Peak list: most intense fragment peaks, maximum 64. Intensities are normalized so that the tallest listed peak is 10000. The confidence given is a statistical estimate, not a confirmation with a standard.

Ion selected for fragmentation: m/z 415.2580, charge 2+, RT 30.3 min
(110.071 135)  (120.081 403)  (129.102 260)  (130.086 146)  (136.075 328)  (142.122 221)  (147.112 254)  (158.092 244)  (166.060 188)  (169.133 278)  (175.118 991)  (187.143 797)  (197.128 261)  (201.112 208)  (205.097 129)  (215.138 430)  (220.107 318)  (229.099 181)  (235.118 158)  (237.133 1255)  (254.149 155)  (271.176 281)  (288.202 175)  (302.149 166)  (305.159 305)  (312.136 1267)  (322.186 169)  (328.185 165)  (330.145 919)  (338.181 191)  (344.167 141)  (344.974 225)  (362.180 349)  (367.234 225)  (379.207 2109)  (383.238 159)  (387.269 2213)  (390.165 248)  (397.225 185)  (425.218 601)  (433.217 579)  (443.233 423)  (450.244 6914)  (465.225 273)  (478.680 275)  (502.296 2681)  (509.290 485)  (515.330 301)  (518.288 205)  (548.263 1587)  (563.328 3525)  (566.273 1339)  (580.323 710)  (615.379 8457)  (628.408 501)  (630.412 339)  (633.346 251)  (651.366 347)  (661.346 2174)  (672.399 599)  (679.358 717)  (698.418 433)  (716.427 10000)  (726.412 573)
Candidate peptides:
  ITLDVLR	0.99
Theoretical neutral mass: 828.5069 Da
Intensity explained: 44%
Neutral mass: 828.501 Da
Order taken from the database: none
Annotation:
(110.071 135) [unassigned]  (120.081 403) [unassigned]  (129.102 260) [unassigned]  (130.086 146) [unassigned]  (136.075 328) [unassigned]  (142.122 221) [unassigned]  (147.112 254) [unassigned]  (158.092 244) [y1-NH3]  (166.060 188) [unassigned]  (169.133 278) [unassigned]  (175.118 991) [y1]  (187.143 797) [a2]  (197.128 261) [b2-H2O]  (201.112 208) [unassigned]  (205.097 129) [unassigned]  (215.138 430) [b2]  (220.107 318) [unassigned]  (229.099 181) [unassigned]  (235.118 158) [unassigned]  (237.133 1255) [unassigned]  (254.149 155) [unassigned]  (271.176 281) [y2-NH3]  (288.202 175) [y2]  (302.149 166) [unassigned]  (305.159 305) [unassigned]  (312.136 1267) [unassigned]  (322.186 169) [unassigned]  (328.185 165) [int. LDV]  (330.145 919) [unassigned]  (338.181 191) [unassigned]  (344.167 141) [unassigned]  (344.974 225) [unassigned]  (362.180 349) [unassigned]  (367.234 225) [unassigned]  (379.207 2109) [unassigned]  (383.238 159) [unassigned]  (387.269 2213) [y3]  (390.165 248) [unassigned]  (397.225 185) [unassigned]  (425.218 601) [unassigned]  (433.217 579) [unassigned]  (443.233 423) [unassigned]  (450.244 6914) [unassigned]  (465.225 273) [unassigned]  (478.680 275) [unassigned]  (502.296 2681) [y4]  (509.290 485) [unassigned]  (515.330 301) [unassigned]  (518.288 205) [unassigned]  (548.263 1587) [unassigned]  (563.328 3525) [unassigned]  (566.273 1339) [unassigned]  (580.323 710) [unassigned]  (615.379 8457) [y5]  (628.408 501) [unassigned]  (630.412 339) [unassigned]  (633.346 251) [unassigned]  (651.366 347) [unassigned]  (661.346 2174) [unassigned]  (672.399 599) [unassigned]  (679.358 717) [unassigned]  (698.418 433) [y6-H2O]  (716.427 10000) [y6]  (726.412 573) [unassigned]

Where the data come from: The biological source of the sample is Polytomella sp. SAG 198.80. Sample conditions: strain: SAG 198.80; material: cells; medium: HBP medium with butyrate (1 gC/L); time: exponential growth phase. The digest was prepared with trypsin. Instrument | Q Exactive HF.